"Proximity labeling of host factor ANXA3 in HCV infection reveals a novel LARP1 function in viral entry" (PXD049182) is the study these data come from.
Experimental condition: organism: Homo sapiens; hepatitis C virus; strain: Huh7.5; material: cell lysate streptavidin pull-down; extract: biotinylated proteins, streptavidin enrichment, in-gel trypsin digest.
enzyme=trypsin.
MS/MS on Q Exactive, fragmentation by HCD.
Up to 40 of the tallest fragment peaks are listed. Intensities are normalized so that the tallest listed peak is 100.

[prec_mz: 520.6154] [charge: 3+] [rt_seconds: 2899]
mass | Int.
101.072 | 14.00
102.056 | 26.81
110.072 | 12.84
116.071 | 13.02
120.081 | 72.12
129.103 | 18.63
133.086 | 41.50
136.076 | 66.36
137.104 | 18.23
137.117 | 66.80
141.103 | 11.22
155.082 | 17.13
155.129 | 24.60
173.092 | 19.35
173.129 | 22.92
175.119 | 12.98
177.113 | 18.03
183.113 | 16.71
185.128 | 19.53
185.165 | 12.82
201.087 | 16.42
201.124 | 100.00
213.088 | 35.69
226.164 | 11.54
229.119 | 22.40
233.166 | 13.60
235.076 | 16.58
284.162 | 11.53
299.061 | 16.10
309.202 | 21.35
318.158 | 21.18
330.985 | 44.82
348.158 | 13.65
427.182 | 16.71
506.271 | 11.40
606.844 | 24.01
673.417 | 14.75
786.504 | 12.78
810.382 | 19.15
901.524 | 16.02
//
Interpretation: M(+15.99)SLPDVDLDLK(+8.01)GPK(+8.01)
Confidence in the match: 85%
Could also be: something unlisted 15%
Backbone bonds with an ion: 7 of 13; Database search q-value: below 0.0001; Residues the ladder does not order: M1-S2, P4-V6, D9-K11, G12-P13
What each peak is: y1-H2O (137.117) | y1 (155.129) | y11²⁺ (606.844) | y3 (309.202) | b2 (235.076) | y8 (901.524) | y6 (673.417) | b3 (348.158) | y7 (786.504) | b3-CH4SO (284.162)